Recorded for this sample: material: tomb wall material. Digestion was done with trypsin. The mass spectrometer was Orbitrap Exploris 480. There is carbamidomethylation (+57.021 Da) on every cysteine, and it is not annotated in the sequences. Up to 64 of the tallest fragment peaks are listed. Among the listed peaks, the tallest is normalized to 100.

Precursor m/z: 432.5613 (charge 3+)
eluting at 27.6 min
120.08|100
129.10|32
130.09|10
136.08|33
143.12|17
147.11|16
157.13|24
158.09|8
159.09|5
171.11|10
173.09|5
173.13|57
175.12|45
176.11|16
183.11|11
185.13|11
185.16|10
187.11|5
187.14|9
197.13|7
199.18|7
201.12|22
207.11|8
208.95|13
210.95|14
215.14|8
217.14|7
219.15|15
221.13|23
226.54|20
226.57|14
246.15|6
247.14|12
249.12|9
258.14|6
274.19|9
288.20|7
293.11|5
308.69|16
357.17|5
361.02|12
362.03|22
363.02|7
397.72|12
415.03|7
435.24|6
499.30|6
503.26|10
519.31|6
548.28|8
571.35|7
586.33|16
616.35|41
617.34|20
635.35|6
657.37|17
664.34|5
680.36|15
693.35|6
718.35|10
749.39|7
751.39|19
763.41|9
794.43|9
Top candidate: SLDSVHASGPLGR, probability 99%
Error: -0.7 ppm
Fragment ions:
ion	m/z
y1-NH3	158.09
a2	173.13
y1	175.12
b2-H2O	183.11
b2	201.12
y8++	397.72
y5	499.30
y11++	548.28
y6	586.33
y7	657.37
y8	794.43